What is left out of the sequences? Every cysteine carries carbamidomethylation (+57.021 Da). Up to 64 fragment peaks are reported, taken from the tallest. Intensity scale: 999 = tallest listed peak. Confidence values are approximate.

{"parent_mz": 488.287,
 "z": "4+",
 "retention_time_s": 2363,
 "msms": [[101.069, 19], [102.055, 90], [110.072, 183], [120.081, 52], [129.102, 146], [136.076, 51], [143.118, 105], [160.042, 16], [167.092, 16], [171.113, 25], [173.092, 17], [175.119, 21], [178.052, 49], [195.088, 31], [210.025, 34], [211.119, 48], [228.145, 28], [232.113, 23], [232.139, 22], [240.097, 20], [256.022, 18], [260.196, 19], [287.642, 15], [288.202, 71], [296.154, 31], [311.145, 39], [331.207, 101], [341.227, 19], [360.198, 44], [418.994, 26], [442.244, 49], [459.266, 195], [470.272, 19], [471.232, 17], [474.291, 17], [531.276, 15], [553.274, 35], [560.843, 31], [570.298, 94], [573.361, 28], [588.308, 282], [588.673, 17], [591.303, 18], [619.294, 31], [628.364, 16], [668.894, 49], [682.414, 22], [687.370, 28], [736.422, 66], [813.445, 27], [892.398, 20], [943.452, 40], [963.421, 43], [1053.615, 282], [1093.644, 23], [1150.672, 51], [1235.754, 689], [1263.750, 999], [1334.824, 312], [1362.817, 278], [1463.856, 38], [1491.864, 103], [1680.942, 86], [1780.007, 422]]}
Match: GLSAIRERLGPLVEQGRV
Confidence: probable, 90%
Modified residues: none
Formula: C84H148N28O25
Species: Homo sapiens
Precursor neutral mass: 1949.119 Da
Order not shown by the fragments: G1-L2, S3-G10, G16-V18
Fragment assignments: {"imm Q": 101.07, "imm E": 102.06, "a2": 143.12, "b2": 171.11, "y3": 331.21, "int(AIR)": 341.23, "y4-NH3": 442.24, "y4": 459.27, "int(AIRE)": 470.27, "int(EQGR)": 471.23, "y5-H2O": 570.30, "y5": 588.31, "y6": 687.37, "b10": 1053.62, "b11": 1150.67, "a12": 1235.75, "b12": 1263.75, "a13": 1334.82, "b13": 1362.82, "a14": 1463.86, "b14": 1491.86, "y16": 1780.01}

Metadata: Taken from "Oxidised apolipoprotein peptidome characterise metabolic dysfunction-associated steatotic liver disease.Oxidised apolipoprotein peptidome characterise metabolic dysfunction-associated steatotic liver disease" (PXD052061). Sample origin: Homo sapiens. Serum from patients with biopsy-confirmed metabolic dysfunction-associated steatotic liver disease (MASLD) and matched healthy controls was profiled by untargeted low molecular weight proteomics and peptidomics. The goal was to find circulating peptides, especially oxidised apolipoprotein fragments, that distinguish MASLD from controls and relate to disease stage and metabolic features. Experimental condition: material: serum. Undigested sample; no protease applied. Mass spectrometer used: Q Exactive.